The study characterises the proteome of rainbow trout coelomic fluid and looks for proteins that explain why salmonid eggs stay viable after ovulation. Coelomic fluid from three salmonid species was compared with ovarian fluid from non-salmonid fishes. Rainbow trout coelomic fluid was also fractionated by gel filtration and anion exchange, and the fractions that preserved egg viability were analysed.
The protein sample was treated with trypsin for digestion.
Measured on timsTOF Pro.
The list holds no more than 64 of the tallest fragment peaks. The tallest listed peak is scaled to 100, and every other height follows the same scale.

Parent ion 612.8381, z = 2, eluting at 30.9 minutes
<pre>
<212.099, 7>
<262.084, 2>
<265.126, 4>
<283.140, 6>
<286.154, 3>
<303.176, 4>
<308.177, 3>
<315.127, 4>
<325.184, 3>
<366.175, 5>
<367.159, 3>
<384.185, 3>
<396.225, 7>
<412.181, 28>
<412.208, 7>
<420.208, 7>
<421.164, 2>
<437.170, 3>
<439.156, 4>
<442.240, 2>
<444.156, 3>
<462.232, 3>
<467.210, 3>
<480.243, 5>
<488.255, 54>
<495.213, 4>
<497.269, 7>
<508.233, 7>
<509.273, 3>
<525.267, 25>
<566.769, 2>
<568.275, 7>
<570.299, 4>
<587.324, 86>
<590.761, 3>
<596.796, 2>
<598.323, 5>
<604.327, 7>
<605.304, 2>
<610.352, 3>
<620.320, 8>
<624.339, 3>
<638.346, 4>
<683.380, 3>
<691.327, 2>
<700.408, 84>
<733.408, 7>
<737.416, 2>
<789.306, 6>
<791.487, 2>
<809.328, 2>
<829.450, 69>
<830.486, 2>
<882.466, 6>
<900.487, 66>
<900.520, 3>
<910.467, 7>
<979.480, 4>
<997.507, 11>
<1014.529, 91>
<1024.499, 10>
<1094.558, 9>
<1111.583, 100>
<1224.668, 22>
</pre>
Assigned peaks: 303.176 y2, 488.255 y4, 587.324 y5, 700.408 y6, 829.450 y7, 900.487 y8, 1014.529 y9, 1111.583 y10, 325.184 b3, 396.225 b4, 525.267 b5, 638.346 b6, 737.416 b7, 570.299 y5-NH3, 683.380 y6-NH3, 997.507 y9-NH3, 1094.558 y10-NH3, 508.233 b5-NH3, 497.269 a5, 610.352 a6, 604.327 parent-NH3++, 1224.668 parent, 283.140 PNA internal, 315.127 NAE internal, 412.181 PNAE internal
Likeliest peptide: IPNAEIVGQQR, 0.99
Molecular formula: C52H89N17O17 | Calculated monoisotopic mass: 1223.6622 Da | Observed mass: 1223.662 Da